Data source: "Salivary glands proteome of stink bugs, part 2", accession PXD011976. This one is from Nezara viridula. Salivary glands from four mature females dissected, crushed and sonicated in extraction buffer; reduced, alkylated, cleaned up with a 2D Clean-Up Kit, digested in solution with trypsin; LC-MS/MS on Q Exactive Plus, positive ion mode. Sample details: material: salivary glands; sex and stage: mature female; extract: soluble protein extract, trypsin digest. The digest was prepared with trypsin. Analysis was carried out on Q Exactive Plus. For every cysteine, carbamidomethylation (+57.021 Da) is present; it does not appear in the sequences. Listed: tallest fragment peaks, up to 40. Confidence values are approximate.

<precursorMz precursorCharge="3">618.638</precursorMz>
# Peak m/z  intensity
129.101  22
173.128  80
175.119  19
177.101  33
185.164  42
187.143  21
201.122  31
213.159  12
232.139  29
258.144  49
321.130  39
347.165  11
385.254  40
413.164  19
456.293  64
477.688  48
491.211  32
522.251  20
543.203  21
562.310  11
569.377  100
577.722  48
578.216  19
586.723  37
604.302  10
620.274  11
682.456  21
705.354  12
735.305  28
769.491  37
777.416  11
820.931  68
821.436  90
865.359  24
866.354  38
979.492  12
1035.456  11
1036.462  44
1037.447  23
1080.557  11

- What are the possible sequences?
  GFGSHSHDEMSILAPLR
Confidence: confident, 99%
Alternative assignments: -

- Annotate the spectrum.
  175.119  y1
385.254  y3
456.293  y4
569.377  y5
682.456  y6
769.491  y7
413.164  b8++
477.688  b9++
543.203  b10++
586.723  b11++
577.722  b11-H2O++
177.101  a2

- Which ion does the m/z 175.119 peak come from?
  The peak at m/z 175.119 is the ion y1, which here means the last residue (R), charge 1+.

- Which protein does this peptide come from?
  FAM20 C-terminal domain-containing protein (NEZAVI_LOCUS2135, A0A9P0E6T4), residues 373 to 389.

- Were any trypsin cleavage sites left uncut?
  None.

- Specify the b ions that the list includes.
  b8, b9, b10 and b11.